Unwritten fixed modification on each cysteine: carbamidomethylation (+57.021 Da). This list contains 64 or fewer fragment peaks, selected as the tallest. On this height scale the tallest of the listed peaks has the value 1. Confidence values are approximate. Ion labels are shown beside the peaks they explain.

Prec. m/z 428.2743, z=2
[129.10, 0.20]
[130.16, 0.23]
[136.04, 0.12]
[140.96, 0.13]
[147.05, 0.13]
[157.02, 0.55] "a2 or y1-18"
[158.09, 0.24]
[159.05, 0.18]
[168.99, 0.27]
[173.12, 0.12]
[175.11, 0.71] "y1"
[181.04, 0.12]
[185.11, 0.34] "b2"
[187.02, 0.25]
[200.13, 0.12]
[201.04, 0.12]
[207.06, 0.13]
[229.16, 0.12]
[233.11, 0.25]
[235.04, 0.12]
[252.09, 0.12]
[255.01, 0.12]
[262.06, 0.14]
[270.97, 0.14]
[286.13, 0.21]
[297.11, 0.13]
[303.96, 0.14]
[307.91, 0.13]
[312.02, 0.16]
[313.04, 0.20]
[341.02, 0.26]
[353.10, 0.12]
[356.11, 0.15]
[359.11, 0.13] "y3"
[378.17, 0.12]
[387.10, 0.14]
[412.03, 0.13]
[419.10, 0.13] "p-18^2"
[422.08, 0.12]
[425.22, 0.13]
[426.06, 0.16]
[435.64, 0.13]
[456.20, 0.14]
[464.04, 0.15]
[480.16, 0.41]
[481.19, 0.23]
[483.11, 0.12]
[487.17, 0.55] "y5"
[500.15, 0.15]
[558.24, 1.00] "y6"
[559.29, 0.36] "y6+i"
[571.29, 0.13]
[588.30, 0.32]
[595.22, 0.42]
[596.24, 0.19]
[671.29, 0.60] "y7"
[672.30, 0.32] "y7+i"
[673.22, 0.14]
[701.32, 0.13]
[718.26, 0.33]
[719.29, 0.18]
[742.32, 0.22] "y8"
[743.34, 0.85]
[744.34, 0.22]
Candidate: IAIAGAIAR (very strong)
Modified residues: none
Formula: C38H70N12O10
Monoisotopic mass: 854.5338 Da
Error: +0.3 ppm
Explained intensity: 33%
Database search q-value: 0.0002
Neutral mass: 854.534 Da
Order not fixed by the main ion series: G5-A6, I7-A8

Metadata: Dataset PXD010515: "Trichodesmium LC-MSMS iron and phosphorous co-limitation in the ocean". The sample comes from Trichodesmium erythraeum IMS101. The sample: strain: IMS101. The protein sample was treated with trypsin for digestion. Acquisition instrument: Orbitrap Fusion. MS2 resolution: low (0.5 m/z tolerance).